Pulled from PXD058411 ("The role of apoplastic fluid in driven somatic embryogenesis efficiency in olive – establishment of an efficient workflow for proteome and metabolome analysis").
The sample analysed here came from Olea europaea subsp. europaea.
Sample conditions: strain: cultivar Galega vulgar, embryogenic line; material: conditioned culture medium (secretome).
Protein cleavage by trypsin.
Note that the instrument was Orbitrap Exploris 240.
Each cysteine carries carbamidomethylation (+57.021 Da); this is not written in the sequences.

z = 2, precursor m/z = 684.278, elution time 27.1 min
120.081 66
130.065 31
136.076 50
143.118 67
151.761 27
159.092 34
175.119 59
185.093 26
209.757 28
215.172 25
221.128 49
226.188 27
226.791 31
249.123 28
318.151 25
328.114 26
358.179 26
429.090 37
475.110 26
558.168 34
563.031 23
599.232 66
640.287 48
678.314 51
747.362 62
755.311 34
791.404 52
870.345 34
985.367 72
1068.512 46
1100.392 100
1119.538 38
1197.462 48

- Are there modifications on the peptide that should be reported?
  None to report.

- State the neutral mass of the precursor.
  1366.541 Da, obtained as 2 × (m/z − 1.00728).

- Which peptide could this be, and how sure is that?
  GLPDDDDGYMNR (prob. 0.99)

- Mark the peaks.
  136.076: imm. Y, 143.118: a2, 175.119: y1, 328.114: int PDD, 558.168: int PDDDD, 599.232: y10^2, 640.287: y5, 755.311: y6, 870.345: y7, 985.367: y8, 1100.392: y9, 1197.462: y10

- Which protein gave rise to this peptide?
  Uncharacterized protein (OLEA9_A003305, A0A8S0URF2), residues 41 to 52.

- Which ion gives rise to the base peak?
  You are looking at y9 at m/z 1100.392, which corresponds to the last 9 residues (DDDDGYMNR), charge 1+.

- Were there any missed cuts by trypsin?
  Count: 0.

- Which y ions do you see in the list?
  y1, y5, y6, y7, y8, y9 and y10.